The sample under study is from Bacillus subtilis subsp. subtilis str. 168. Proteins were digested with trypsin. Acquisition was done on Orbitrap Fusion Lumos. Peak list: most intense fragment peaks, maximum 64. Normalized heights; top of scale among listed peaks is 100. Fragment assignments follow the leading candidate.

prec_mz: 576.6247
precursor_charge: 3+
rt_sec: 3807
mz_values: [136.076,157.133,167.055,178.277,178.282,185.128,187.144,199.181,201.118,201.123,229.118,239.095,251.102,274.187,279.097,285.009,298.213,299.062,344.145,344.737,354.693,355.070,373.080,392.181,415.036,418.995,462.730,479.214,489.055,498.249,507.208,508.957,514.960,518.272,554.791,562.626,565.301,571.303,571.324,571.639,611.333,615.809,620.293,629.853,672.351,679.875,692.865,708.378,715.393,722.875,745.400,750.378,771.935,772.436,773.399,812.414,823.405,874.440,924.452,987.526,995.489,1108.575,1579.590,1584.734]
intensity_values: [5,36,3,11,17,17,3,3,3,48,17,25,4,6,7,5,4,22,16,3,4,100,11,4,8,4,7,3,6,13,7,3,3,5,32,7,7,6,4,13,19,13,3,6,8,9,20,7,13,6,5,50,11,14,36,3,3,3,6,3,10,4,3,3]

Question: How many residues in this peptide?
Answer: The peptide is 15 residues long.

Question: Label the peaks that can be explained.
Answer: [(136.076, "immonium Y"), (201.123, "a2"), (229.118, "b2"), (274.187, "y2"), (298.213, "int(IIA)"), (344.145, "b3"), (354.693, "y6(2+)"), (392.181, "int(LDY)"), (462.730, "y8(2+)"), (479.214, "a4"), (498.249, "y9(2+)"), (507.208, "b4"), (554.791, "y10(2+)"), (571.324, "y5"), (611.333, "y11(2+)"), (620.293, "b5"), (692.865, "y12(2+)"), (708.378, "y6"), (750.378, "y13(2+)"), (823.405, "y7"), (924.452, "y8"), (995.489, "y9"), (1108.575, "y10")]

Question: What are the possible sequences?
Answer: DLDYIIATDHPAEVR [secure, 99%]
Apparently also in the isolation window: AITTLGGELENIHSFK (3+), giving b2 185.128, y4 518.272, y6 745.400, y7 874.440, y8 987.526